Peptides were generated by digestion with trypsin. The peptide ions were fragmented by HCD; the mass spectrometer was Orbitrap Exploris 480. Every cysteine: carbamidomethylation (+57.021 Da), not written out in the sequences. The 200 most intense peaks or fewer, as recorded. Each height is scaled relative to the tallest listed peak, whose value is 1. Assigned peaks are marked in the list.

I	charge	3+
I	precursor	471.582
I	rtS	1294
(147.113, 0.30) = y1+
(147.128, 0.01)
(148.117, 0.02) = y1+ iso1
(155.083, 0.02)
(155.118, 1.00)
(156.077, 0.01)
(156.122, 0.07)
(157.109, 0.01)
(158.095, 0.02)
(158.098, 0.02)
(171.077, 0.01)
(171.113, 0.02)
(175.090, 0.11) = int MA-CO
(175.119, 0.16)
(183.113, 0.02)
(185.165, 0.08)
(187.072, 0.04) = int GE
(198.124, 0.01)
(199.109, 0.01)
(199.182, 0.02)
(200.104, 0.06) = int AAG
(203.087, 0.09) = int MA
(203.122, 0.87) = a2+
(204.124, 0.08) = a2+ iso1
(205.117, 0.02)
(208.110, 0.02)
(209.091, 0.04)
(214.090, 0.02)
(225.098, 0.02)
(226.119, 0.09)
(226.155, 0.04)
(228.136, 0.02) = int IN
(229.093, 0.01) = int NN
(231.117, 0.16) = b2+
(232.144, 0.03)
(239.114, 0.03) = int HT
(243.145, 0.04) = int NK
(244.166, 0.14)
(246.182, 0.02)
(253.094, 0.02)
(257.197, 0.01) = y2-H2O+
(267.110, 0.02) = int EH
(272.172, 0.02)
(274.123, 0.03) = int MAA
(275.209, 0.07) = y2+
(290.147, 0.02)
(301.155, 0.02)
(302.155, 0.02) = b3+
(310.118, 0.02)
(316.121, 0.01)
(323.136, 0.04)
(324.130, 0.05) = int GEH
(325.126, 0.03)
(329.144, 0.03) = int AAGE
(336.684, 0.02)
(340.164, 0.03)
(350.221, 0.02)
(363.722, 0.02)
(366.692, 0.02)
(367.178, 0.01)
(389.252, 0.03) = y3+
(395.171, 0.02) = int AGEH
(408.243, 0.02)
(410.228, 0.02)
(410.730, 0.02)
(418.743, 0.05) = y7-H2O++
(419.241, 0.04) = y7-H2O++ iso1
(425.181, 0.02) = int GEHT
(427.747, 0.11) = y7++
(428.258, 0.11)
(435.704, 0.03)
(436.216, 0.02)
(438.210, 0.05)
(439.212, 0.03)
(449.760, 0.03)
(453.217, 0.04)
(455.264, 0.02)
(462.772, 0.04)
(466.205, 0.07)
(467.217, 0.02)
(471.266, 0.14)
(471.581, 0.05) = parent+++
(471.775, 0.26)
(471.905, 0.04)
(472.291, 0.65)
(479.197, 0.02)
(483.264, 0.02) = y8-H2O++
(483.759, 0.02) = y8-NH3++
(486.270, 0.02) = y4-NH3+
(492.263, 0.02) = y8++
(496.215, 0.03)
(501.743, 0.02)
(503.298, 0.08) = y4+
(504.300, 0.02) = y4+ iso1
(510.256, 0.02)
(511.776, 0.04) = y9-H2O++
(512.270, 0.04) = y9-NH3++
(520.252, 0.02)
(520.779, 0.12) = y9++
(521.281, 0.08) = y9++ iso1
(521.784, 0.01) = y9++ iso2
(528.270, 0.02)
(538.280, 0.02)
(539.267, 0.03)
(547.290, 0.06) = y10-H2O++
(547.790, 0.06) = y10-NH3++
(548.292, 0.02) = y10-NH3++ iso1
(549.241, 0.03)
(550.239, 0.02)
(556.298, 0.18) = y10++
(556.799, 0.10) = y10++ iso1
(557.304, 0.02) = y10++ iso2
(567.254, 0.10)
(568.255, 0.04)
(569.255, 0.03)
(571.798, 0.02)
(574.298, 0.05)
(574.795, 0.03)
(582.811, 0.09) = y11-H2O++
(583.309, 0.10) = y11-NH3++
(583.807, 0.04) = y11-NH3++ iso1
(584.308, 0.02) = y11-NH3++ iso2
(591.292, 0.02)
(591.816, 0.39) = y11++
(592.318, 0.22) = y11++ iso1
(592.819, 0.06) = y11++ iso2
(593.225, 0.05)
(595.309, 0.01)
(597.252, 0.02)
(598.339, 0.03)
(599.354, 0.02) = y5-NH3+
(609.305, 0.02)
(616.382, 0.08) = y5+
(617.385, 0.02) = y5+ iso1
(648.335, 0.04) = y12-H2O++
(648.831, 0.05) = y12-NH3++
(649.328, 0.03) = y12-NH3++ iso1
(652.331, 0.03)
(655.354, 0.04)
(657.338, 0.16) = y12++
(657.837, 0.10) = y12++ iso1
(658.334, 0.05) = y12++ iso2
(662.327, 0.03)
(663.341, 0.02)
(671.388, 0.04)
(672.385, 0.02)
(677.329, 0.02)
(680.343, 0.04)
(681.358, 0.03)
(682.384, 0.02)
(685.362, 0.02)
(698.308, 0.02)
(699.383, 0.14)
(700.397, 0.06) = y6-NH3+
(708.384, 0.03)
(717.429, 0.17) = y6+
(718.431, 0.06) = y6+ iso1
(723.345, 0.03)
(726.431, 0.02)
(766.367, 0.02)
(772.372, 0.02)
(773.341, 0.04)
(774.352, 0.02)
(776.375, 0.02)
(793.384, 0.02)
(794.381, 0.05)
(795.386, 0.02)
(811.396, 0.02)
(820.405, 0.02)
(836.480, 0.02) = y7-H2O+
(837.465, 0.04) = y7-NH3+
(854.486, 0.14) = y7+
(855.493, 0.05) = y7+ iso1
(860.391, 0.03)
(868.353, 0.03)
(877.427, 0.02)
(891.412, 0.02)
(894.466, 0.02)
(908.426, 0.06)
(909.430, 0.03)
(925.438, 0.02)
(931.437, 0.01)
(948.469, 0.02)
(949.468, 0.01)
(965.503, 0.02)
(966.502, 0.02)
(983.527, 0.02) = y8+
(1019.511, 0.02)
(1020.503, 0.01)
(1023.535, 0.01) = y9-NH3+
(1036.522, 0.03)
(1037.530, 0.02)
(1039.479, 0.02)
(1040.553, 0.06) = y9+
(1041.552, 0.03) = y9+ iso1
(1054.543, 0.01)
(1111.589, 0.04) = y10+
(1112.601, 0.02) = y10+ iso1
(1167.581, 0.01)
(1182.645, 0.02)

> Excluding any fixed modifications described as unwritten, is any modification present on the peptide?
Negative.

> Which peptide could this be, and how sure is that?
#1 VMAAGEHTINNKK, 0.99

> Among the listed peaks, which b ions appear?
b2 and b3.

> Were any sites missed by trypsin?
Uncut after K12; total 1.

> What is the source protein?
RRM domain-containing protein (692750, A0A8R2C640), residues 100 to 112; the same sequence is also encoded elsewhere (other genes: 1).